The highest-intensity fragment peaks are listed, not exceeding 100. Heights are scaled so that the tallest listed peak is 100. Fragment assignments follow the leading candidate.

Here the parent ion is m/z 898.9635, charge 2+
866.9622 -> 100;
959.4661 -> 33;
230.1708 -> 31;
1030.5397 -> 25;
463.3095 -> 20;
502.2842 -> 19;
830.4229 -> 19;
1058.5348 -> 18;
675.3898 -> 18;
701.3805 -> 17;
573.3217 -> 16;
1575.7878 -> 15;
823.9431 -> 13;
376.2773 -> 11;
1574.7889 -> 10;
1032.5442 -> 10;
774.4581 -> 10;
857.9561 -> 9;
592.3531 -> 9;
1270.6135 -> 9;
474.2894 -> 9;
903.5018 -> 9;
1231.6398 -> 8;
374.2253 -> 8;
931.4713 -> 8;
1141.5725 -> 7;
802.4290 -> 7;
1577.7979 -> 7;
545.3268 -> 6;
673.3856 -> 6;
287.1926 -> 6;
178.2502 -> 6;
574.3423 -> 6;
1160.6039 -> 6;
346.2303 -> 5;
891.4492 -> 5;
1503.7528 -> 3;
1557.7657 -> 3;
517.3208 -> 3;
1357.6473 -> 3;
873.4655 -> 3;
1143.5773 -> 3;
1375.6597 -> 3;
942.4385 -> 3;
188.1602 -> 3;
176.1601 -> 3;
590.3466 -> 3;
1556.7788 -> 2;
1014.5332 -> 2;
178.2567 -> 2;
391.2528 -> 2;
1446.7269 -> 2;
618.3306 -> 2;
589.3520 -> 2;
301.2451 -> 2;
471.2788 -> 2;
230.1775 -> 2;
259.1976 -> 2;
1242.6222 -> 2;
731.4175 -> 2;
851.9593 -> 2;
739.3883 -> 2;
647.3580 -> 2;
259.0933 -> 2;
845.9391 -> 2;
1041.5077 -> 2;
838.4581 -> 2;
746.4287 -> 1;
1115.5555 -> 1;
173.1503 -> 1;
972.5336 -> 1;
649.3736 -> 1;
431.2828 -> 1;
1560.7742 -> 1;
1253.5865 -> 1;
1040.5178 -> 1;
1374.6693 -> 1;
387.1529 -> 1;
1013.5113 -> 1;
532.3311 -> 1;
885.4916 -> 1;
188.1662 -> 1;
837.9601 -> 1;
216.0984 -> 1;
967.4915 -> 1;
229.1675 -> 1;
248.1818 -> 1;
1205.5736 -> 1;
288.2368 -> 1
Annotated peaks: 376.28 [y1 +K(tmt)], 463.31 [y2 +S], 592.35 [y3 +E], 739.39 [y4 +M(ox)], 838.46 [y5 +V], 967.49 [y6 +E], 287.19 [b1 +(tmt)-G], 374.23 [b2 +S], 502.28 [b3 +Q], 573.32 [b4 +A], 701.38 [b5 +Q], 830.42 [b6 +E], 959.47 [b7 +E], 1058.53 [b8 +V], 1205.57 [b9 +M(ox)], 574.34 [y3-H2O], 675.39 [y4-CH4SO], 774.46 [y5-CH4SO], 903.50 [y6-CH4SO], 1032.54 [y7-CH4SO], 1160.60 [y8-CH4SO], 1231.64 [y9-CH4SO], 1446.73 [y11-CH4SO], 942.44 [b7-NH3], 1040.52 [b8-H2O], 1041.51 [b8-NH3], 1141.57 [b9-CH4SO], 1270.61 [b10-CH4SO], 1357.65 [b11-CH4SO], 259.20 [a1], 346.23 [a2], 474.29 [a3], 545.33 [a4], 673.39 [a5], 802.43 [a6], 931.47 [a7], 1030.54 [a8], 866.96 [prec-CH4SO^2], 387.15 [int QEE], 230.17 [tag ion]
Best hit: (tmt)-GSQAQEEVM(ox)ESK(tmt)
Est. probability: 99%
Mods: a TMT 6/10/11-plex tag on the N-terminus, oxidation on M9 and a TMT 6/10/11-plex tag on K12
Elemental formula: C68[13C]8H127N17[15N]2O28S
Precursor error: +5.4 ppm
Explained intensity: 77%
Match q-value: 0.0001
Precursor neutral mass: 1795.912 Da
Residues whose order the peaks leave open: none

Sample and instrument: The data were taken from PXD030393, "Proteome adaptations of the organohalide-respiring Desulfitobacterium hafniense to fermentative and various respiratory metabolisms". The origin of the sample is Desulfitobacterium hafniense DCB-2. Conditions of this sample: strain: DCB-2; material: cells; extract: OFF-Gel peptide fraction; fraction: 01. Proteins were digested with trypsin. The fragmentation method was HCD, and the measurements were made on Orbitrap Fusion Lumos.